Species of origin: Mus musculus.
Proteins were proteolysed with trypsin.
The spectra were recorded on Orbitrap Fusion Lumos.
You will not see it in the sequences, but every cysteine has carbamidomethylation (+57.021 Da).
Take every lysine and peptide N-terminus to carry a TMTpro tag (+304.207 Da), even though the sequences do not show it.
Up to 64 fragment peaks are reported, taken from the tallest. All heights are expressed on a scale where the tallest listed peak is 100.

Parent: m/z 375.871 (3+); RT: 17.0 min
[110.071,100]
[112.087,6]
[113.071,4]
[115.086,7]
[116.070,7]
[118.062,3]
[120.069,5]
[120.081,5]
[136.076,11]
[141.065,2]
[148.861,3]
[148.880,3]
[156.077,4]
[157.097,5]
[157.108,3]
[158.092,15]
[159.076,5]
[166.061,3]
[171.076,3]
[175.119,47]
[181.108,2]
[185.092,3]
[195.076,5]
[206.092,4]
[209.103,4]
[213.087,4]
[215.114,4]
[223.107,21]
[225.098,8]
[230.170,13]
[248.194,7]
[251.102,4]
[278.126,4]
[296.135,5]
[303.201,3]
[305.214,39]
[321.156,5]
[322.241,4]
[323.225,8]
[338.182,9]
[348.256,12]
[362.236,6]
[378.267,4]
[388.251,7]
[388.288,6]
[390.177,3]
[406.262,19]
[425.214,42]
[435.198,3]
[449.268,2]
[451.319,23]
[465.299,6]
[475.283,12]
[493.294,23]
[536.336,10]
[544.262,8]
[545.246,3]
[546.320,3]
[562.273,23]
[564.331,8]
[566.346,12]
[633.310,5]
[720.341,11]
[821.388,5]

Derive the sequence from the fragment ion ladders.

The precursor at m/z 375.871, charge 3+, has a neutral mass of 1124.591 Da.

The y series goes from the C-terminus, and its starting value is water plus a proton (19.018):
y1 175.119: +156.101 = R
y2 338.182: +163.063 = Y
y3 425.214: +87.032 = S
y4 562.273: +137.059 = H
y5 633.310: +71.037 = A
y6 720.341: +87.031 = S
From the final y ion to the whole peptide (MH+): 405.26 = T with the terminal +304.21

The b ladder begins at 1.007 (a proton) and is read from the N-terminus:
b1 406.262: +405.255 = T with the terminal +304.21
b2 493.294: +87.032 = S
b3 564.331: +71.037 = A

It matches TSAHSYR, which is 1124.590 Da by calculation.

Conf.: high, 99%
Fragment assignments: 110.071: imm H, 175.119: y1, 425.214: y3, 305.214: tag ion, 562.273: y4, 493.294: b2, 223.107: SY-CO internal, 406.262: b1, 158.092: y1-NH3, 475.283: b2-H2O, 136.076: imm Y, 720.341: y6, 536.336: a3, 338.182: y2, 544.262: y4-H2O, 225.098: HS internal, 564.331: b3, 112.087: imm R-NH3, 465.299: a2, 633.310: y5, 296.135: SAH internal, 159.076: SA internal, 321.156: y2-NH3, 278.126: SAH-H2O internal, 209.103: AH internal, 251.102: SY internal, 378.267: a1, 545.246: y4-NH3, 157.108: y1-H2O, 546.320: b3-H2O, 141.065: SA-H2O internal, 181.108: AH-CO internal